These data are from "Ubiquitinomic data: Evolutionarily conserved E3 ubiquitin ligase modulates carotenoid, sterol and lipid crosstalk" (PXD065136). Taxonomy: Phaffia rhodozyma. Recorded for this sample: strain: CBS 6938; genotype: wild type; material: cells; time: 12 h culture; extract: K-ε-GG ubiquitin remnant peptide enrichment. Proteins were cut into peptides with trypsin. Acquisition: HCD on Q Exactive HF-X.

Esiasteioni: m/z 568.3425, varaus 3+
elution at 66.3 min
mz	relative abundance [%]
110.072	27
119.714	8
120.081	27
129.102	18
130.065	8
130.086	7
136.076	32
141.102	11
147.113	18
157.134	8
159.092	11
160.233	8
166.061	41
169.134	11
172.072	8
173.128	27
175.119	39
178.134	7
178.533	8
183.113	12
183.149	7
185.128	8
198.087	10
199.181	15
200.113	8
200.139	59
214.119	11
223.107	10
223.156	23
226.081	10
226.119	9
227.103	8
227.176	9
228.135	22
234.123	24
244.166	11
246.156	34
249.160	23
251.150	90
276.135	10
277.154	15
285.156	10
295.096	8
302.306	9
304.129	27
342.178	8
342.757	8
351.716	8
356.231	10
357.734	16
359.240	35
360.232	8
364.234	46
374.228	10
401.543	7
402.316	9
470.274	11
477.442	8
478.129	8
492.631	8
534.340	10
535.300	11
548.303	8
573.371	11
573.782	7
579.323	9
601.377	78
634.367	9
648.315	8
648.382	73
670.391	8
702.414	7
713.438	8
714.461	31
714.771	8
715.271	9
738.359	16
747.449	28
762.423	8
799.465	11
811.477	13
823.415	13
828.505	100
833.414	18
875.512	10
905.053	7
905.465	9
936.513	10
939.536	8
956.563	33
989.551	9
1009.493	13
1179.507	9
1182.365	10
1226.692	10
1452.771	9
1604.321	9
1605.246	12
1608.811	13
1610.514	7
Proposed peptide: IHILGNVQNIK(+114.04)IAR (confident, 99%)
Modifications: a diglycine remnant of ubiquitin on K11; Calculated mass: 1702.0002 Da; Bond coverage: 12 of 13; Residues whose order the peaks leave open: I1-H2
Ions assigned: immonium H (110.07); internal-IA-28 (157.13); internal-GN (172.07); y1 (175.12); internal-IA (185.13); internal-IL-28 (199.18); internal-VQ-28 (200.14); internal-NV (214.12); a2 (223.16); internal-IL (227.18); internal-VQ (228.14); y2 (246.16); b2 (251.15); internal-LGN (285.16); internal-NVQ (342.18); internal-IK(+114.04) (356.23); y5^2+ (357.73); y3 (359.24); b3 (364.23); b7^2+ (374.23); y7-17^2+ (470.27); b5 (534.34); y4 (601.38); b6 (648.38); y11^2+ (670.39); y5 (714.46); b7 (747.45); y6-17 (811.48); y6 (828.51); b8 (875.51); y7-17 (939.54); y7 (956.56); b9 (989.55); y10 (1226.69)